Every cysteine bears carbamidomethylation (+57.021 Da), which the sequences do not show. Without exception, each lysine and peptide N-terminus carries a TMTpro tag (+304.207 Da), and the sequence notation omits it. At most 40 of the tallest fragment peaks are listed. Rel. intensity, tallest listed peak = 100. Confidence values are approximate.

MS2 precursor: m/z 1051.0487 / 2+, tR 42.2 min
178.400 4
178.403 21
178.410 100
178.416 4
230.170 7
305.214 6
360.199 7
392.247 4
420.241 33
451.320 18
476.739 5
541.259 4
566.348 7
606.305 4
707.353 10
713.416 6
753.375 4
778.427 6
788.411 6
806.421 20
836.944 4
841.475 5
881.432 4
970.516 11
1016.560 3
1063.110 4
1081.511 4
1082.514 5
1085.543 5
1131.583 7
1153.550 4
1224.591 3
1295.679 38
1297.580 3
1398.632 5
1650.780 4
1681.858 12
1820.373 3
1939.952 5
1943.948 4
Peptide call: N[Deamidated]GETVPIDEQFDK
Certainty: very high, 99%
Mass error: -2.1 ppm
From protein: Kinesin-1 heavy chain (KIF5B, P33176)
Protein positions: 370-382
Protein's organism: Homo sapiens
Matched peaks: 1295.679 y8, 420.241 b1, 806.421 b5, 451.320 y1, 1681.858 y12, 970.516 y5, 707.353 b4, 566.348 y2, 1131.583 b8, 713.416 y3, 788.411 b5-H2O, 778.427 a5, 305.214 intact tag, 841.475 y4, 1085.543 y6, 606.305 b3, 1650.780 b12, 392.247 a1, 1016.560 b7

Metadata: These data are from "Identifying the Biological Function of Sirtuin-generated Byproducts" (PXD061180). This one is from Homo sapiens. Conditions of this sample: strain: HCT116; material: cell lysate; extract: soluble fraction after 48-58 °C heat gradient; multiplexed treatments: water control, O-acetyl-ADP-ribose, ADP-ribose, nicotinamide, NAD, AMP (1 mM each). Protein digestion was performed with trypsin. MS2 spectra: HCD, acquired on Orbitrap Fusion Lumos.